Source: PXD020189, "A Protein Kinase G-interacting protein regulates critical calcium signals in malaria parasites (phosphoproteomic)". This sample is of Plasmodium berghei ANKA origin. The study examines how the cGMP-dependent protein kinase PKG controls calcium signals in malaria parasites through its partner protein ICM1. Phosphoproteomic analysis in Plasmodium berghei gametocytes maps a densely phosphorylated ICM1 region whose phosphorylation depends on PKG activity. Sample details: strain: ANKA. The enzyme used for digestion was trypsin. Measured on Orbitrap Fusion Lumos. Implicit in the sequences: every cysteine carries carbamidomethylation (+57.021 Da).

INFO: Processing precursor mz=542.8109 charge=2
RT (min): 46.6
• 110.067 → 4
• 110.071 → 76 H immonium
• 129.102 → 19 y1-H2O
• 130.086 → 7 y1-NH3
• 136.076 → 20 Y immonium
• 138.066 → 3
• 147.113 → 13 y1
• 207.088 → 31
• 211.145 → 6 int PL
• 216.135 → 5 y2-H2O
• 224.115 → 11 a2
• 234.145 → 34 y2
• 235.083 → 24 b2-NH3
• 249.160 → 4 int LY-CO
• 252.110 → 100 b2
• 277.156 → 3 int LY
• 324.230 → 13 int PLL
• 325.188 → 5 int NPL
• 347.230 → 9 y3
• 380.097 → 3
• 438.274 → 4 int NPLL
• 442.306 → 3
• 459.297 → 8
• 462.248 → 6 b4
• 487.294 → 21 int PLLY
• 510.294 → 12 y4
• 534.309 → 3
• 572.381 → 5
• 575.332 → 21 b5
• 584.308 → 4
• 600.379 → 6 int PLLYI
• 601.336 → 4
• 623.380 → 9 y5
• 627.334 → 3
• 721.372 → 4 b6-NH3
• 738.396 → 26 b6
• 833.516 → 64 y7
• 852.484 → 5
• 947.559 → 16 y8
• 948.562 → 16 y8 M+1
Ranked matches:
1. HNPLLYISK (0.99)
Formula: C51H81N13O13; Theoretical neutral mass: 1083.6077 Da; Explained intensity: 88%; Bonds covered: 7 of 8; Taxon: Plasmodium berghei; Neutral mass: 1083.607 Da; Residues the ladder does not order: P3-L4